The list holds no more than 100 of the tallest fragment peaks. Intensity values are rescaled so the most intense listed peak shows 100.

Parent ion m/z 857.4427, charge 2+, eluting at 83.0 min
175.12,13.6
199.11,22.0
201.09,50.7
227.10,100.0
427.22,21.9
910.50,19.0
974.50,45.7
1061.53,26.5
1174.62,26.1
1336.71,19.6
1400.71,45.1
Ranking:
1. EAIPEISPEIAELM[Oxidation]R (prob. 0.90)
Elemental formula: C74H124N18O26S | Mass error: +3.1 ppm | Share of listed intensity explained: 100% | Protein: FAD-binding protein (NMQ05_03100, A0ACD4B7N3) | Position in protein: 552-566 | Measured neutral mass: 1712.871 Da | Residues the ladder does not order: E1-A2, P4-E5, P8-M14
Annotated peaks: y1 = 175.12, y8 = 974.50, y9 = 1061.53, y10 = 1174.62, y12 = 1400.71, b2 = 201.09, y8-64 = 910.50, y12-64 = 1336.71, internal-PE-28 = 199.11, internal-PE = 227.10, internal-PEIS = 427.22

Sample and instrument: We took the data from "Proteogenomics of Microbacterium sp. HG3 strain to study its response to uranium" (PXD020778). Derived from Microbacterium sp. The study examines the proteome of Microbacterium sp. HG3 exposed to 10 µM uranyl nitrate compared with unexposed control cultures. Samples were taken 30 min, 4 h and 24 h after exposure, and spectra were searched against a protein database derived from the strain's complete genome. Conditions of this sample: strain: HG3. The peptides come from proteins digested with trypsin. The instrument was Q Exactive HF.